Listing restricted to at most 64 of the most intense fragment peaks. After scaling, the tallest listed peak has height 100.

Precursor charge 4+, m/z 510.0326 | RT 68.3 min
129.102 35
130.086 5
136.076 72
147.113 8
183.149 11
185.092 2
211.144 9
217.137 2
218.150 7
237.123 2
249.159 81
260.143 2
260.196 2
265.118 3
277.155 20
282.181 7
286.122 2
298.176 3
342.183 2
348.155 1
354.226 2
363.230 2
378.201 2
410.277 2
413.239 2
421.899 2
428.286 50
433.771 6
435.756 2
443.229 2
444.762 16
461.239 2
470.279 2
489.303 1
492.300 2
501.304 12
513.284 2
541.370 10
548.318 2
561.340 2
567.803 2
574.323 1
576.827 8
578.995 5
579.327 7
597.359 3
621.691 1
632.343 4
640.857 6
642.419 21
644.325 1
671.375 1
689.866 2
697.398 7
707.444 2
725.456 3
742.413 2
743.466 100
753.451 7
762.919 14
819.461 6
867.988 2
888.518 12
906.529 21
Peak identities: y1-H2O (129.102), y1-NH3 (130.086), y1 (147.113), y2 (260.196), b2-NH3 (286.122), y4 (489.303), b4 (513.284), y9++ (548.318), y10++ (576.827), y15+++ (578.995), y15+++ isotope (579.327), y16+++ (621.691), y11-NH3++ (632.343), y11++ (640.857), b5 (644.325), y12++ (697.398), y13++ (762.919), y14++ (819.461), y15++ (867.988)
Match: [Carbamyl]-MKPLMLQGHERAITQIK - 0.35; else something else - 0.65

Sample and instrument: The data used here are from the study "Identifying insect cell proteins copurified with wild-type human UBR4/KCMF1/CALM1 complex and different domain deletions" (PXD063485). organism=Trichoplusia ni. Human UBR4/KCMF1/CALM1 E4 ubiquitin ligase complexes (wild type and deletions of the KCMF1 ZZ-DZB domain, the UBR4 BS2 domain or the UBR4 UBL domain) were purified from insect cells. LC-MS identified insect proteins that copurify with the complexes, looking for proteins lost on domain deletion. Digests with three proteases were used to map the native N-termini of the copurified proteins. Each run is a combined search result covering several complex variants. The sample: strain: High Five cells; material: purified recombinant human UBR4/KCMF1/CALM1 complex with copurified insect proteins; extract: HisTrap affinity and size-exclusion purification. Digest: trypsin. Recorded with HCD fragmentation (instrument: Orbitrap Exploris 480).